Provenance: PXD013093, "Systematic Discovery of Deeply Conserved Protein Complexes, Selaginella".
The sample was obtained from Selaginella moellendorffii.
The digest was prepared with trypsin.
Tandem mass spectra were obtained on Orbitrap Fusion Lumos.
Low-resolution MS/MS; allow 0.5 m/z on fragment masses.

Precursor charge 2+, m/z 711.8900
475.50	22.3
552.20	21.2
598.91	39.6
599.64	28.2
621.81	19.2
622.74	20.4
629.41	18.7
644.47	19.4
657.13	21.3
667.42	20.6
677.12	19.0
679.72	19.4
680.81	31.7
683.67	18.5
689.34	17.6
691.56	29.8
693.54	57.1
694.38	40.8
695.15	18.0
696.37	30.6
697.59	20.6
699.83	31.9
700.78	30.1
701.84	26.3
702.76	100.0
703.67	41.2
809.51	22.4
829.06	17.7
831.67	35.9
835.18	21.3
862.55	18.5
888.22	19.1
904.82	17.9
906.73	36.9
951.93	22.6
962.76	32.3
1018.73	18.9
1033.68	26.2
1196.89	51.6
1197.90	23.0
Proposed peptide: ILYAMNELGLASK - 99%
Modifications: none | Theoretical neutral mass: 1421.7588 Da | Mass error: +4.6 ppm | Share of listed intensity explained: 29% | Observed mass: 1421.765 Da
Fragment assignments: {"y5": 475.50, "y8": 831.67, "y9": 962.76, "y10": 1033.68, "y11": 1196.89, "y11^2": 598.91, "precursor-18^2": 702.76, "y11 M+1": 1197.90}